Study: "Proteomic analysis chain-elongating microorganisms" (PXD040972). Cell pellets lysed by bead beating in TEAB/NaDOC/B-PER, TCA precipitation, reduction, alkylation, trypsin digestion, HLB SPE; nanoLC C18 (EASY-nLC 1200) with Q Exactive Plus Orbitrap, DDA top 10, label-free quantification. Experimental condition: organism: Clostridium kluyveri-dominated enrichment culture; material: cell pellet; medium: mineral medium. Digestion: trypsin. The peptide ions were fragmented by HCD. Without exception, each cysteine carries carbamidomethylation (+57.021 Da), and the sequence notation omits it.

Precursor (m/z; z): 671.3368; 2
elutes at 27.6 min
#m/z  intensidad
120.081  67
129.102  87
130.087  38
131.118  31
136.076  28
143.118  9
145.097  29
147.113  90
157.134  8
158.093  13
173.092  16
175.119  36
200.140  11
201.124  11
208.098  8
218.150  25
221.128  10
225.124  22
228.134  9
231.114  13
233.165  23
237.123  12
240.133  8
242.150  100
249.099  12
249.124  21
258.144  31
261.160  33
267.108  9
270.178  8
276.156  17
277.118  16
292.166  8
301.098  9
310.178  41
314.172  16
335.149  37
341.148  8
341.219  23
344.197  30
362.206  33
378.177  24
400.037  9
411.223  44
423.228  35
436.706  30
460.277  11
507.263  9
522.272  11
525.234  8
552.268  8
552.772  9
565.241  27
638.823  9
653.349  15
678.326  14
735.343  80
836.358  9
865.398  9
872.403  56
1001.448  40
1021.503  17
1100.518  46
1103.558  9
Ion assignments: 242.150 = b2, 735.343 = y6, 872.403 = y7, 1100.518 = y9, 1001.448 = y8, 335.149 = y2, 175.119 = y1, 436.706 = y7 2+, 565.241 = y4, 341.219 = b3, 225.124 = b2-NH3, 678.326 = y5, 158.093 = y1-NH3
Ranked matches:
  LQVEHGITECR, probability 0.90
Formula: C55H92N18O19S
Monoisotopic mass: 1340.6507 Da
Precursor mass error: +6.2 ppm
Share of listed intensity explained: 33%
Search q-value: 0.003
Residues the ladder does not order: L1-Q2, T8-E9